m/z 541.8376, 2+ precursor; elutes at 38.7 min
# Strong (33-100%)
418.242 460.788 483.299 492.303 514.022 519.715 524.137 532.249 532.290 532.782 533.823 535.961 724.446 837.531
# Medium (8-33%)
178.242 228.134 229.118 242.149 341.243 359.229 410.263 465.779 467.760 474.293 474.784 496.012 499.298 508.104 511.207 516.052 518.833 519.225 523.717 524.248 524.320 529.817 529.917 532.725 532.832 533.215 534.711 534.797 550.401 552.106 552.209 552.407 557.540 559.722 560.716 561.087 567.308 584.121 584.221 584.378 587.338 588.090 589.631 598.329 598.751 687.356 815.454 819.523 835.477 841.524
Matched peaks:
| m/z | ion |
|---|---|
| 359.229 | y3 |
| 584.378 | y5 |
| 841.524 | y7 |
| 242.149 | b2 |
| 499.298 | b4 |
| 724.446 | b6 |
| 837.531 | b7 |
| 483.299 | b8 2+ |
| 228.134 | y2-H2O |
| 229.118 | y2-NH3 |
| 819.523 | b7-H2O |
| 410.263 | b7-H2O 2+ |
| 474.293 | b8-H2O 2+ |
| 474.784 | b8-NH3 2+ |
| 532.832 | precursor-H2O 2+ |
Candidates:
#1 IQRTPKIQV (99%)
Monoisotopic mass: 1081.6608 Da
Error: -0.1 ppm
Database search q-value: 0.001
Neutral mass: 1081.661 Da
Residues the ladder does not order: I1-Q2, R3-T4, P5-K6

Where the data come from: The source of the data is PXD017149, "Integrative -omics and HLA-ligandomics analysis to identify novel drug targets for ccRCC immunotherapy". The sample was taken from Homo sapiens. Recorded for this sample: material: kidney tumor tissue; clinical group: clear cell renal cell carcinoma. Enzyme: none (no digestion step). Peptides were fragmented with CID and the spectra were recorded on LTQ Orbitrap.